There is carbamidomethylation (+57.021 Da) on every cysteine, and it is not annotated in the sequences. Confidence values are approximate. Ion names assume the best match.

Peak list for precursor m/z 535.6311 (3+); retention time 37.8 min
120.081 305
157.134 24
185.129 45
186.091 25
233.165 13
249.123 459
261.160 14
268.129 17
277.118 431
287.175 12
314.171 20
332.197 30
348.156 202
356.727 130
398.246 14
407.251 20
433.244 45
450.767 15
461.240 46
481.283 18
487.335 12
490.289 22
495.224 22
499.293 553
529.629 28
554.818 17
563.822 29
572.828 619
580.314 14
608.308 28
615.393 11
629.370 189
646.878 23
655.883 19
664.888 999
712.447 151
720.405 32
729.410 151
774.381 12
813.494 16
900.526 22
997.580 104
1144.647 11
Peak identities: 487.335: y4, 615.393: y5, 712.447: y6, 356.727: y6++, 813.494: y7, 407.251: y7++, 900.526: y8, 450.767: y8++, 997.580: y9, 499.293: y9++, 1144.647: y10, 572.828: y10++, 629.370: y11++, 664.888: y12++, 729.410: y13++, 277.118: b2, 348.156: b3, 461.240: b4, 608.308: b5, 398.246: y7-H2O++, 490.289: y9-H2O++, 563.822: y10-H2O++, 655.883: y12-H2O++, 720.405: y13-H2O++, 774.381: b7-H2O, 249.123: a2, 433.244: a4, 580.314: a5, 529.629: precursor-H2O+++, 157.134: internal AI-CO, 185.129: internal AI, 233.165: internal IF-CO, 261.160: internal IF, 314.171: internal EAI, 332.197: internal AIF, 120.081: F immonium
First choice: FEAIFPSTPQARLK
Chance of being right: 0.99
Other candidates: none close
Calculated mass: 1603.8722 Da
Matched intensity: 97%
Observed mass: 1603.871 Da
Order not fixed by the main ion series: A11-K14

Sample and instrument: Sample details: run type: standard. Fragmentation was done with HCD. Material: synthetic peptides.